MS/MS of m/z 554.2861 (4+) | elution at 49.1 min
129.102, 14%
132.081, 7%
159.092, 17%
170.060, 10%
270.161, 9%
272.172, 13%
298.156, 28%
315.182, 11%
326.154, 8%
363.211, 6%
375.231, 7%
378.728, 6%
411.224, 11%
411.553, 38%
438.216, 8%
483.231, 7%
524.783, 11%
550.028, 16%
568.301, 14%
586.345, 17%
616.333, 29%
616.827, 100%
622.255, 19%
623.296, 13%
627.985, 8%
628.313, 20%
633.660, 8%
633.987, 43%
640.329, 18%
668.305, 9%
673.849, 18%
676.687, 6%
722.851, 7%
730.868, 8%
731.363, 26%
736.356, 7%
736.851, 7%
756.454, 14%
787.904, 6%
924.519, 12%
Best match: WKPPMIDNPSYQ(deam)GIWKPR
ID confidence: 0.98
Molecular formula: C104H152N26O26S | Monoisotopic mass: 2213.1092 Da | Mass error: +2.8 ppm | Backbone bonds with an ion: 11 of 17 | Neutral mass: 2213.115 Da | Order not fixed by the main ion series: P3-M5, Y11-Q12, G13-I14, W15-K16, P17-R18
Explained peaks:
159.092  immonium W
272.172  y2
298.156  b2-NH3
315.182  b2
326.154  internal PPM
378.728  y6++
411.553  y10+++
483.231  b8-NH3++
524.783  y8++
550.028  prec-NH3++++
568.301  y9++
586.345  y4
616.827  y10++
623.296  b5-NH3
633.987  y16+++
640.329  b5
668.305  internal PPMIDN
673.849  y11++
676.687  y17+++
722.851  y12-NH3++
731.363  y12++
756.454  y6
787.904  y13++

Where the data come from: The biological source of the sample is Homo sapiens. Digestion enzyme: trypsin. Fragmentation used: HCD.